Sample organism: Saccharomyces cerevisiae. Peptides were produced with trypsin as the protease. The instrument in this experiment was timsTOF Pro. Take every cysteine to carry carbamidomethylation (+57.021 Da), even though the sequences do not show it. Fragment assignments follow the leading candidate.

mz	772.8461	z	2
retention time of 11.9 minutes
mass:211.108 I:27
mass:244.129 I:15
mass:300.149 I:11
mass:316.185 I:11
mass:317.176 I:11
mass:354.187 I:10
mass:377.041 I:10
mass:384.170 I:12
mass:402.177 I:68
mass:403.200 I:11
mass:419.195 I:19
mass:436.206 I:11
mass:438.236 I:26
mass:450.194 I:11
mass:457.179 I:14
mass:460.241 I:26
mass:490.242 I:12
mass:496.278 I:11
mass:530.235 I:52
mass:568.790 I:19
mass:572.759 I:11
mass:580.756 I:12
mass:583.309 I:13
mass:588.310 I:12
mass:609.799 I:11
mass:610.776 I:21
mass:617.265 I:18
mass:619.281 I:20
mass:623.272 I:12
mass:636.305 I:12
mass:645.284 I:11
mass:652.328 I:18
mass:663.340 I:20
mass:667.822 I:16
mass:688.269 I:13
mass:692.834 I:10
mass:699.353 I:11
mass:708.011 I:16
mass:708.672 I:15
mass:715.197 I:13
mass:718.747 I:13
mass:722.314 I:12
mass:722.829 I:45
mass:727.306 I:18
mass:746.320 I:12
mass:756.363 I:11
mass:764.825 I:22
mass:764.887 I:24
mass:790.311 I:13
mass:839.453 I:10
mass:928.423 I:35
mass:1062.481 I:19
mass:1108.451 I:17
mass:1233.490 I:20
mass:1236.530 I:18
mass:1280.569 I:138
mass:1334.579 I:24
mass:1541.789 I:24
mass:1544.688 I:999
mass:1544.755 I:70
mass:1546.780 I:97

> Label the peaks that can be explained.
438.236 is y3 +QYK; 928.423 is y7; 1280.569 is y10 +HQS; 722.314 is y11^2 +Y; 402.177 is b3 +TYH; 530.235 is b4 +Q; 617.265 is b5 +S; 384.170 is b3-18; 1544.688 is p

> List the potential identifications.
TYHQSPFMDQYK
Confidence: 0.99

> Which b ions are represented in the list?
b3, b4 and b5.

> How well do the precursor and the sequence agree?
The calculated m/z equals 772.8456; accordingly, the error equals +0.7 ppm.

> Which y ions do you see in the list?
y3, y7, y10 and y11.

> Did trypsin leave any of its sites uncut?
No missed cleavages.